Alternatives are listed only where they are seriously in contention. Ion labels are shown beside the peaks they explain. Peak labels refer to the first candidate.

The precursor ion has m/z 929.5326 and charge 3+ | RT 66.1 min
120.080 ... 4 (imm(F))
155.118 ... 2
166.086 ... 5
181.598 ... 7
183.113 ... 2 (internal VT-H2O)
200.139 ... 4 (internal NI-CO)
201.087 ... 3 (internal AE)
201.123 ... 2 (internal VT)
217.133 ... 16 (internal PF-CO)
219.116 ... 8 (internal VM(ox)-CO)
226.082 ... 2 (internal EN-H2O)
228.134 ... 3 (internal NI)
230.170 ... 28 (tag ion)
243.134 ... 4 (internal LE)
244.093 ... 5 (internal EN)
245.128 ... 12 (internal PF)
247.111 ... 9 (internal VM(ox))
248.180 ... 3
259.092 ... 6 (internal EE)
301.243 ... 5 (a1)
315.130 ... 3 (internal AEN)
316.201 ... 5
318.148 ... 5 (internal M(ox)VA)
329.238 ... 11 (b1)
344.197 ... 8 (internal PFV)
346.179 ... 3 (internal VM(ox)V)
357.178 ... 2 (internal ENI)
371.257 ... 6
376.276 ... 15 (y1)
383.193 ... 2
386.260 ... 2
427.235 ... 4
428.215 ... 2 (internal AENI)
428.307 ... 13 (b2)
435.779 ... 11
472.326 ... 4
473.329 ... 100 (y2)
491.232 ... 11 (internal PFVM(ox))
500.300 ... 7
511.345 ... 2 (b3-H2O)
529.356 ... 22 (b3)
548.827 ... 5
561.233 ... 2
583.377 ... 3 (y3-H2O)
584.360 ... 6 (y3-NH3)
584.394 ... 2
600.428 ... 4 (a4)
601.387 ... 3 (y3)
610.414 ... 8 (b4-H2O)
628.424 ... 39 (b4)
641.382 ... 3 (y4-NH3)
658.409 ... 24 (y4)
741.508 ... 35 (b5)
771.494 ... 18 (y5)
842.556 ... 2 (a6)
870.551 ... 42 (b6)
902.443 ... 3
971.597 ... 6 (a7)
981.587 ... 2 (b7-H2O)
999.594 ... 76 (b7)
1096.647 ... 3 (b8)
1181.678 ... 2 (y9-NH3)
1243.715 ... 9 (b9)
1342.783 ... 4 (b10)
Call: (tmt)-VVTVLEEPFVM(ox)VAENILGQPK(tmt) (confidence 99%)
Monoisotopic mass: 2785.5705 Da
Precursor error: +1.9 ppm
Matched intensity: 89%
Cleavages seen: 15 of 20
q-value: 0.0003
Protein match: Glutamate receptor ionotropic, delta-1 (Grid1, Q62640)
Protein positions: 441-461
Taxon: Rattus norvegicus
Stretches of unproven order: M11-I16

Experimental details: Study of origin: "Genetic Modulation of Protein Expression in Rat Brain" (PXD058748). The sample under study is from Rattus norvegicus. The enzyme used for digestion was trypsin. These are HCD spectra acquired on Orbitrap Fusion.